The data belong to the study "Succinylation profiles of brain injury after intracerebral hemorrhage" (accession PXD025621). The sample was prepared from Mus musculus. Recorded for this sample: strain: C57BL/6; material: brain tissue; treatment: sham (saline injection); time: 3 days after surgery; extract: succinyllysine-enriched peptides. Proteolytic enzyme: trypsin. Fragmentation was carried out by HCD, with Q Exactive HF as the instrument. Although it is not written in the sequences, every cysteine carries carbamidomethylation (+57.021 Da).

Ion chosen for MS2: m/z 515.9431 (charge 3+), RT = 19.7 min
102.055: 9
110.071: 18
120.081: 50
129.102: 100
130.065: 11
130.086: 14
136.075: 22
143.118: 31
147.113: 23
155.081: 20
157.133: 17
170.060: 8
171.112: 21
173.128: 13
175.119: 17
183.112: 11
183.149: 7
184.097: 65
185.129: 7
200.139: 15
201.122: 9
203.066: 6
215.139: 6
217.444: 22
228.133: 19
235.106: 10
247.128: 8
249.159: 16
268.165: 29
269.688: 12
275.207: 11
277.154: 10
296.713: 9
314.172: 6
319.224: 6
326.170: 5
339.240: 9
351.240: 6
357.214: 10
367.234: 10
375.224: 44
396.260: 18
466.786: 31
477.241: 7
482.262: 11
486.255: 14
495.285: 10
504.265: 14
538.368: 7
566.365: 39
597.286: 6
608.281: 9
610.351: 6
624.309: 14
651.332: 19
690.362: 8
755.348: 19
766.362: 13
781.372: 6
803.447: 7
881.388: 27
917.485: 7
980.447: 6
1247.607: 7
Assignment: VAKPGLVDDFEK(+100.02)K (strong, 90%)
PTMs: succinylation on K12
Precursor error: -0.7 ppm
Matched intensity: 52%
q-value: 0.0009
Protein match: ATP synthase peripheral stalk subunit d, mitochondrial (Atp5pd, Q9DCX2)
Species: Mus musculus
Precursor neutral mass: 1544.807 Da
Residues whose order the peaks leave open: V1-A2, G5-L6
Matched peaks: 102.06 is imm. E; 120.08 is imm. F; 129.10 is y1-H2O; 130.09 is y1-NH3; 143.12 is a2; 147.11 is y1; 171.11 is b2; 268.17 is internal PGL; 326.17 is y4++; 357.21 is y2-H2O; 367.23 is internal PGLV; 375.22 is y2; 396.26 is b4; 482.26 is internal PGLVD; 486.26 is y3-H2O; 504.27 is y3; 538.37 is a6; 566.37 is b6; 597.29 is internal PGLVDD; 624.31 is y10++; 651.33 is y4; 766.36 is y5; 881.39 is y6; 980.45 is y7; 1247.61 is y10